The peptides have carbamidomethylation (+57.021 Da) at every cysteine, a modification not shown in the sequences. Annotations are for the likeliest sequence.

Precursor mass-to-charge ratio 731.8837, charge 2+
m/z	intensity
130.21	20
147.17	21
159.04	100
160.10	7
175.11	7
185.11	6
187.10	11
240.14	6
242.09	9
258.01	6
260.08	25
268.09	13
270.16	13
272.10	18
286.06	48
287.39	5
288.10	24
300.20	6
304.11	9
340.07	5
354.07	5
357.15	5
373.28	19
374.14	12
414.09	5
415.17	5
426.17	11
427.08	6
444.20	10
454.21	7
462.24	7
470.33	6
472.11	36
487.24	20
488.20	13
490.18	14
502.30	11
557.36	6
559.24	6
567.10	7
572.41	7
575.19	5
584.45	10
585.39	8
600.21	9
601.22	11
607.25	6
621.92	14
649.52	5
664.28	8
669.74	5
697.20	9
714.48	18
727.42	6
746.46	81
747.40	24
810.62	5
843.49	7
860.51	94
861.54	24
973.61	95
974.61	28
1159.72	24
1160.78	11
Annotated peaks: 147.17 (y1), 260.08 (y2), 373.28 (y3), 502.30 (y4), 649.52 (y5), 746.46 (y6), 860.51 (y7), 973.61 (y8), 487.24 (y8^2), 1159.72 (y9), 304.11 (b3), 490.18 (b4), 843.49 (y7-NH3), 621.92 (y10-H2O^2), 185.11 (b2-H2O), 286.06 (b3-H2O), 472.11 (b4-H2O), 175.11 (a2), 462.24 (a4), 159.04 (immonium W), 747.40 (y6 isotope), 861.54 (y7 isotope), 974.61 (y8 isotope), 1160.78 (y9 isotope)
Sequence: DSTWLNPFELLK (confident)
Molecular formula: C69H103N15O20; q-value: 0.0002; Residues the ladder does not order: D1-T3

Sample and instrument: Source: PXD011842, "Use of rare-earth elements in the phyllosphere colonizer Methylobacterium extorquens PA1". In terms of species, the sample is from Methylorubrum extorquens PA1. The sample: strain: PA1; material: bacterial cells. The protein sample was treated with trypsin for digestion. Run on Orbitrap Fusion, fragmented with HCD. Fragment masses are of low resolution, good to about 0.5 m/z.